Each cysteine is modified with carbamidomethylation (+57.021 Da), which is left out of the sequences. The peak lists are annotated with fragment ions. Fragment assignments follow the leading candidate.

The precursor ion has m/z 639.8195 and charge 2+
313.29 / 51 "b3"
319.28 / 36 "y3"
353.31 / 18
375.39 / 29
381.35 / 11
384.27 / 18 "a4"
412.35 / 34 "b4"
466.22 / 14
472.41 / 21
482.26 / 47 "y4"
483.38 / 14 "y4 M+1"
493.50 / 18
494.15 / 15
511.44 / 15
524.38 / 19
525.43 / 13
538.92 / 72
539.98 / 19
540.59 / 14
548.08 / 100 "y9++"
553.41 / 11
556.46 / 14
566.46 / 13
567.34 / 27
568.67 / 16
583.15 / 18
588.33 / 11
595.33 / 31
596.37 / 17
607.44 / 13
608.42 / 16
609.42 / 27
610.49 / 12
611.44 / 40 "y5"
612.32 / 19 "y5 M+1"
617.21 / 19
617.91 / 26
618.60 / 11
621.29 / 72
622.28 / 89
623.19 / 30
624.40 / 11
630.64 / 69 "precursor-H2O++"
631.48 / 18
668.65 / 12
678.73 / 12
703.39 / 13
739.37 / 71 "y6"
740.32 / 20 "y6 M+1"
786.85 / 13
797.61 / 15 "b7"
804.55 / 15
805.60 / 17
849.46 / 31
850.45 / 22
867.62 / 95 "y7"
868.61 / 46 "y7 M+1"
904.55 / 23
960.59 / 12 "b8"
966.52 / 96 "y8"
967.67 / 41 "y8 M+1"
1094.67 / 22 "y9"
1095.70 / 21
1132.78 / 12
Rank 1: LAQVQQEYGDK
P(correct): 99%
Formula: C55H87N15O20
Matched intensity: 47%
Backbone bonds with an ion: 7 of 10
Protein's organism: Myxococcus xanthus
Termini: one end was not made by the enzyme

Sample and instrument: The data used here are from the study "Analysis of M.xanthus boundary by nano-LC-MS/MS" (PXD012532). Organism of origin: Myxococcus xanthus DK 1622. Recorded for this sample: strain: DK1622; material: colony cells from interaction zone; medium: CTT agar (1.5%); pairing: wild type with wild type (non-boundary); genotype: wild type. The enzyme used for digestion was trypsin. MS instrument: LTQ Orbitrap Velos | fragmentation: CID. Fragment masses are of low resolution, good to about 0.5 m/z.